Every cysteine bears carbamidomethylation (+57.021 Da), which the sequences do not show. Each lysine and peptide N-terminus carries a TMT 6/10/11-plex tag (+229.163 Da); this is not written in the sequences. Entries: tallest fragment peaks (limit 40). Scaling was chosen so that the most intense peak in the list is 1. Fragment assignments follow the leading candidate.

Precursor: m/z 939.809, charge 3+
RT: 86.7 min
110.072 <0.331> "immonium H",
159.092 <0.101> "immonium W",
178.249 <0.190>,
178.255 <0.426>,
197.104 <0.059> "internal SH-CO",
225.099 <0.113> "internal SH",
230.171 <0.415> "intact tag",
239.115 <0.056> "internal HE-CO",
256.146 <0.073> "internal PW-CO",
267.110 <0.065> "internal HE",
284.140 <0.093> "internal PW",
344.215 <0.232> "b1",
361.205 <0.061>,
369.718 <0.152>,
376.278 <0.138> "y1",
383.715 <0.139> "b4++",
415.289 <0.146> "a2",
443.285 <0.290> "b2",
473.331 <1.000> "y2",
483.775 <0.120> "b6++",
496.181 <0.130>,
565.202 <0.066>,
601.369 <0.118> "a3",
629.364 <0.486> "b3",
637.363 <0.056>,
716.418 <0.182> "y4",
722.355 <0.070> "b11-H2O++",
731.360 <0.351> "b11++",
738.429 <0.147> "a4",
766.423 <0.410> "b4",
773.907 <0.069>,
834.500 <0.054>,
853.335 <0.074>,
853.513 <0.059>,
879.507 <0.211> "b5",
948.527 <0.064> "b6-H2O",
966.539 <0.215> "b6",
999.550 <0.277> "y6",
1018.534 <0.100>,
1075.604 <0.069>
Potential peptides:
  NVWHLSHEGGDLEDPWNEPK | confident
PTMs: only the fixed ones
Chemical formula: C121[13C]8H187N31[15N]2O38
Theoretical neutral mass: 2816.3924 Da
Intensity explained: 80%
Source protein: Argininosuccinate synthase (argG, B8FWX2)
Residues: 178-197
Organism: Desulfitobacterium hafniense
Order not fixed by the main ion series: H7-D11, L12-D14, P15-W16, N17-E18

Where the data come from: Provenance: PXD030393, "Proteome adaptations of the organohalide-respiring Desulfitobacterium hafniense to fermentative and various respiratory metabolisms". The sample was obtained from Desulfitobacterium hafniense DCB-2. Recorded for this sample: strain: DCB-2; material: cells; extract: OFF-Gel peptide fraction; fraction: 02. Digestion protease: trypsin. Precursors were fragmented using HCD; instrument: Orbitrap Fusion Lumos.